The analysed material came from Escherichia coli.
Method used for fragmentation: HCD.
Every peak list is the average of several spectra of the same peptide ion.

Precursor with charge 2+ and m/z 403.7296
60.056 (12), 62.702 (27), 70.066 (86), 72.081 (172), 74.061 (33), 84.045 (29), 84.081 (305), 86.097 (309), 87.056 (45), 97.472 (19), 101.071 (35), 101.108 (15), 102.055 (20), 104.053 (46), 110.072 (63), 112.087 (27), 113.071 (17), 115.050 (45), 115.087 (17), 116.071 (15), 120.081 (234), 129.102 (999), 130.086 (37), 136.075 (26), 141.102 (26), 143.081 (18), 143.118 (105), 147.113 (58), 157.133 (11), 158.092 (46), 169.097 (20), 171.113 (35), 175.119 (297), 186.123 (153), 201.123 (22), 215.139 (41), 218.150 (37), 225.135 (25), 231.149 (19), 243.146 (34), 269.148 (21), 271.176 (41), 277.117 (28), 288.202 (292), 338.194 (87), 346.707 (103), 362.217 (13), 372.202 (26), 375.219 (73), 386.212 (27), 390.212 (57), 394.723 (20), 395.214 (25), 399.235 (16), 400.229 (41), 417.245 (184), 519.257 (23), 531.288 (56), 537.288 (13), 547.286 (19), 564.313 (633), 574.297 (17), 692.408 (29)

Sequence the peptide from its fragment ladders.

The precursor, m/z 403.7296 with charge state 2+, has neutral mass 805.445 Da.

y series from the C-terminal end, starting value H2O + H+ (19.018):
y1 175.119: +156.101 = R
y2 288.202: +113.083 = L/I
y3 417.245: +129.043 = E
y4 564.313: +147.068 = F
y5 692.408: +128.095 = K
What is left from the last y ion to MH+: 114.04 = possibly N, or G + G

Beginning at a proton (1.007), read the b ions from the N-terminus:
b? 115.050: +114.043 = possibly N, or G + G
b? 243.146: +128.096 = K
b? 390.212: +147.066 = F
b? 519.257: +129.045 = E
From the end of the b ladder to the whole peptide (MH+, less water): 269.18 = a gap that could be L/I + R

Putting the steps together: <gap 114.043>KFELR. This is not a full sequence. Each L may be isoleucine.

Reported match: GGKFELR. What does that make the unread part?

114.043: GG, 114.043 by calculation
Peptide mass: 805.445 Da (calculated).

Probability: 0.99
Identified fragments: 84.045 imm(E-18) | 84.081 imm(K-17) | 86.097 imm(L/I) | 87.056 a2 | 101.108 imm(K) | 102.055 imm(E) | 112.087 imm(R-17) | 115.050 b2 | 120.081 imm(F) | 158.092 y1-17 | 175.119 y1 | 186.123 int GK | 225.135 b3-18 | 243.146 b3 | 271.176 y2-17 | 277.117 int FE | 288.202 y2 | 338.194 y5-17(2+) | 346.707 y5(2+) | 362.217 a4 | 372.202 b4-18 | 375.219 y6(2+) | 390.212 b4 | 394.723 parent-18(2+) | 395.214 parent-17(2+) | 399.235 y3-18 | 417.245 y3 | 519.257 b5 | 547.286 y4-17 | 564.313 y4 | 692.408 y5